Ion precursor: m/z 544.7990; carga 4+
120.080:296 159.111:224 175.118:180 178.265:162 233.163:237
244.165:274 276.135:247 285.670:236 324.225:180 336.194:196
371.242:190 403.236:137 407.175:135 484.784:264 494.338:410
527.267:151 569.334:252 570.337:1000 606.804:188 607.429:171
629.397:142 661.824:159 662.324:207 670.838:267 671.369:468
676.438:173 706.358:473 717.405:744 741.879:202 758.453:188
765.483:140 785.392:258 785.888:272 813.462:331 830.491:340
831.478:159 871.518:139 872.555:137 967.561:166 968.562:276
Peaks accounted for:
120.080  immonium F
175.118  y(1)
285.670  y(5)++
494.338  b(4)
570.337  y(5)
607.429  b(5)
661.824  y(11)-H2O++
662.324  y(11)-NH3++
670.838  y(11)++
676.438  b(6)-H2O
706.358  y(12)++
717.405  y(6)
741.879  y(13)++
765.483  b(7)
785.392  y(14)++
785.888  y(14)++ iso1
813.462  y(7)-NH3
830.491  y(7)
967.561  y(8)
First choice: (+42.01)-KPILISAAEEDHIFPANLR [70%]
Neutral mass: 2175.167 Da

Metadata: Experimental condition: organism: Saccharomyces cerevisiae. The protease here was trypsin. Fragmented using HCD.